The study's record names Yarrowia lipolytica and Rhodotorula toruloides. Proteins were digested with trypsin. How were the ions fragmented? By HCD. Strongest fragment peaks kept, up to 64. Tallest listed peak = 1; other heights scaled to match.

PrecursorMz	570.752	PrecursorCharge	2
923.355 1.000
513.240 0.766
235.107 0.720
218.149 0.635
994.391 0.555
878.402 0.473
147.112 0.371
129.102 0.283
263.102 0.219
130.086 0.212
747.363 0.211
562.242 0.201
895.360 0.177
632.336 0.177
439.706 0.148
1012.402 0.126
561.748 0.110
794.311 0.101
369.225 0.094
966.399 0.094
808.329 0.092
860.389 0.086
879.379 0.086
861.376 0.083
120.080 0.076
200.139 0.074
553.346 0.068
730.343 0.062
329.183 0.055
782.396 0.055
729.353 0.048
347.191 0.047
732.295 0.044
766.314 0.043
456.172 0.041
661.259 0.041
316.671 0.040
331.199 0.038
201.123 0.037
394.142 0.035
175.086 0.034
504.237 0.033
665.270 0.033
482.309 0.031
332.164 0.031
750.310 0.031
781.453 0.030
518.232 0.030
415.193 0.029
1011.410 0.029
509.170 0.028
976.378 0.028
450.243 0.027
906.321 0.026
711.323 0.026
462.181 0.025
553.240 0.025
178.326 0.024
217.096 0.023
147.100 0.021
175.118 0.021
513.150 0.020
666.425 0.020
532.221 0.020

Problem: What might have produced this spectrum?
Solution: DFMDREEAK
Match confidence: near certain

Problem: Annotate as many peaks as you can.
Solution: 120.080 [immonium F], 129.102 [y_1-H2O], 130.086 [y_1-NH3], 147.112 [y_1], 200.139 [y_2-H2O], 201.123 [y_2-NH3], 218.149 [y_2], 235.107 [a_2], 263.102 [b_2], 316.671 [y_5++], 329.183 [y_3-H2O], 347.191 [y_3], 394.142 [b_3], 415.193 [int REE], 439.706 [y_7++], 462.181 [b_7++], 504.237 [y_8-H2O++], 509.170 [b_4], 513.240 [y_8++], 532.221 [int MDRE], 561.748 [parent-H2O++], 562.242 [parent-NH3++], 632.336 [y_5], 665.270 [b_5], 729.353 [y_6-H2O], 747.363 [y_6], 766.314 [a_6], 794.311 [b_6], 860.389 [y_7-H2O], 861.376 [y_7-NH3], 878.402 [y_7], 895.360 [a_7], 906.321 [b_7-NH3], 923.355 [b_7], 966.399 [a_8], 976.378 [b_8-H2O], 994.391 [b_8]